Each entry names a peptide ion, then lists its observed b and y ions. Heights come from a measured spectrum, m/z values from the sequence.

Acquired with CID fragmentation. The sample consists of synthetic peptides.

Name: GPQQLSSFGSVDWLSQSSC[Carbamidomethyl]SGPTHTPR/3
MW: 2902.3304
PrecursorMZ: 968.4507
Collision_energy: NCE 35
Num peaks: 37
283.140 2 b3
383.204 1 y7^2
411.199 3 b4
506.735 2 y9^2
510.278 2 y4
524.283 5 b5
593.767 3 y11^2
611.326 2 y5
698.347 2 b7
701.312 6 y13^2
708.379 4 y6
757.854 4 y14^2
765.400 1 y7
845.415 5 b8
850.894 8 y15^2
852.432 3 y8
902.437 2 b9
908.408 8 y16^2
957.942 5 y17^2
989.469 2 b10
1001.458 12 y18^2
1029.969 43 y19^2
1088.537 1 b11
1099.495 1 y10
1103.503 25 y20^2
1186.527 3 y11
1190.535 100 y22^2
1203.564 3 b12
1247.077 34 y23^2
1266.066 2 b24^2
1311.106 15 y24^2
1316.590 2 b25^2
1365.117 2 b26^2
1375.135 4 y25^2
1401.618 2 y13
1502.727 1 b14
1700.781 2 y15

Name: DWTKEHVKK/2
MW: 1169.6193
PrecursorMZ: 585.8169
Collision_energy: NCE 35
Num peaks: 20
256.171 5 y4^2
275.208 15 y2
302.114 10 b2
320.692 4 y5^2
330.653 3 b5^2
374.276 8 y3
399.182 2 b6^2
403.161 12 b3
435.264 11 y7^2
511.335 22 y4
512.764 51 b8^2
528.303 100 y8^2
531.256 2 b4
640.378 13 y5
660.299 7 b5
768.473 23 y6
797.358 18 b6
869.520 24 y7
896.426 52 b7
1024.521 27 b8

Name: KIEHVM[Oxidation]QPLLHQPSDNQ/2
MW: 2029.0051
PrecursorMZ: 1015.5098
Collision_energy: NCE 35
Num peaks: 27
508.288 10 b4
526.262 5 y9^2
560.231 69 y5
607.356 12 b5
671.869 7 b11^2
688.290 12 y6
735.898 24 b12^2
754.392 17 b6
784.424 2 b13^2
825.349 31 y7
827.940 7 b14^2
830.399 14 y14^2
882.450 21 b7
885.454 100 b15^2
894.920 7 y15^2
938.433 14 y8
942.475 48 b16^2
951.462 26 y16^2
979.503 2 b8
1092.587 10 b9
1148.569 38 y10
1205.671 26 b10
1342.730 36 b11
1423.663 12 y12
1470.789 67 b12
1522.732 7 y13
1659.791 5 y14

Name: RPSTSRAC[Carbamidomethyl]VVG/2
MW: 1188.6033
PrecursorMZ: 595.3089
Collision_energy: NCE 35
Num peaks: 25
175.108 4 y2
254.161 14 b2
274.176 1 y3
331.176 5 y6^2
341.193 2 b3
343.191 23 b6^2
378.709 11 b7^2
425.216 2 y8^2
434.207 3 y4
442.241 8 b4
458.725 15 b8^2
468.732 2 y9^2
508.259 33 b9^2
517.258 14 y10^2
529.273 16 b5
557.793 85 b10^2
661.345 12 y6
685.374 5 b6
748.377 10 y7
756.411 2 b7
849.425 9 y8
916.442 2 b8
936.457 21 y9
1015.510 8 b9
1033.510 100 y10

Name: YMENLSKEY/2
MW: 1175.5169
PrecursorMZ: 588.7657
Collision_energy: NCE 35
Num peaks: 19
182.081 17 y1
295.111 29 b2
311.124 11 y2
424.154 16 b3
433.707 1 b7^2
439.219 27 y3
441.714 2 y7^2
498.229 30 b8^2
507.234 7 y8^2
526.251 81 y4
538.197 10 b4
639.335 19 y5
651.281 37 b5
738.313 17 b6
753.378 39 y6
866.408 43 b7
882.420 100 y7
995.450 71 b8
1013.461 9 y8